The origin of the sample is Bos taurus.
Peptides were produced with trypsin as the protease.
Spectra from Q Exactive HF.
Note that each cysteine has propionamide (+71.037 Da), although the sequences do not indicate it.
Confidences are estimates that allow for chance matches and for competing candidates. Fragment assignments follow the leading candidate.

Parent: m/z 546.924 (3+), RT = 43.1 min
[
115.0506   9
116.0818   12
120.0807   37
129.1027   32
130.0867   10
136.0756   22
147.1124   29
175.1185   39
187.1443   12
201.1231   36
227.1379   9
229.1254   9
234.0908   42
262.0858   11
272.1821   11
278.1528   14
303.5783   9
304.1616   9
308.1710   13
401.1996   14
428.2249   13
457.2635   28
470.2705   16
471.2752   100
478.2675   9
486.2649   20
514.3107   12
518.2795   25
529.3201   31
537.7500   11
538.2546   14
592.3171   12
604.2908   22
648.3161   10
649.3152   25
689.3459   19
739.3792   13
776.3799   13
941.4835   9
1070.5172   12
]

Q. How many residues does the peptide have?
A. It contains 14 residues.

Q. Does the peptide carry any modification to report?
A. No reportable modification.

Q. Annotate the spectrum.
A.
* 147.1124 = y1
* 278.1528 = y2
* 478.2675 = y4
* 592.3171 = y5
* 739.3792 = y6
* 941.4835 = y8
* 1070.5172 = y9
* 604.2908 = y10 2+
* 689.3459 = y12 2+
* 262.0858 = b2
* 129.1027 = y1-H2O
* 130.0867 = y1-NH3
* 234.0908 = a2
* 308.1710 = int. GIH
* 120.0807 = immonium F

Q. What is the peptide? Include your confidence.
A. SCGIHETTFNSIMK, 99%